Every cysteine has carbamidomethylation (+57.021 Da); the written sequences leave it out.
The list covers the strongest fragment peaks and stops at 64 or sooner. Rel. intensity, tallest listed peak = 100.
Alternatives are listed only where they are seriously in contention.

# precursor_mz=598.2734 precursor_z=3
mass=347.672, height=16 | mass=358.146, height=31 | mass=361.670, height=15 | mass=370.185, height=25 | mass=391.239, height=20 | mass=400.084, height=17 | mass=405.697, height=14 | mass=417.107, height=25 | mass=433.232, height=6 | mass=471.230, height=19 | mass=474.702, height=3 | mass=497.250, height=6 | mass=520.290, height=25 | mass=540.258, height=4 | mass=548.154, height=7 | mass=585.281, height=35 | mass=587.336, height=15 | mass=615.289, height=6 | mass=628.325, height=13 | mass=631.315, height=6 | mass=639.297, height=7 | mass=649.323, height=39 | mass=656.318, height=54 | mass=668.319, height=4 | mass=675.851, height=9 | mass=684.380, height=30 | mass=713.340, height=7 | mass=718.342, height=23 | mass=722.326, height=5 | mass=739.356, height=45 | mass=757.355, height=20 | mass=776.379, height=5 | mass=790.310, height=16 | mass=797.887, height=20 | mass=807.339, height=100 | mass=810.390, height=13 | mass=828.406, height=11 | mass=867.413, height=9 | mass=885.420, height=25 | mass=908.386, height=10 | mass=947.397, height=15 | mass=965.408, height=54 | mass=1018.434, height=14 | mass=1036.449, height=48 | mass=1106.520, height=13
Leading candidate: GHYLNATAGTCE[-18.0106]EM[+15.9949]IK - very weak, 30% / GHYLNATAGTCE[-18.0106]EM[+15.9949]LK - very weak, 30% / GHYLNATAGTCEE[-18.0106]M[+15.9949]IK - very weak, 30%
Matched peaks (top candidate): 358.146 b3; 370.185 b7-H2O++; 405.697 b8-H2O++; 471.230 b4; 474.702 y8-NH3++; 585.281 b5; 628.325 a6; 639.297 b6-NH3; 656.318 b6; 718.342 y13++; 739.356 b7-H2O; 757.355 b7; 790.310 y6-NH3; 807.339 y6; 810.390 b8-H2O; 828.406 b8; 867.413 b9-H2O; 885.420 b9; 908.386 y7; 947.397 y8-H2O; 965.408 y8; 1018.434 y9-H2O; 1036.449 y9

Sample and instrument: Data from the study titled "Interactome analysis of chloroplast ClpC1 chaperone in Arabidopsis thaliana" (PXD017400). The material is from Arabidopsis thaliana. Sample details: material: rosette leaf, StrepTactin affinity eluate. Protease used: trypsin. The mass spectrometer used for acquisition was Q Exactive.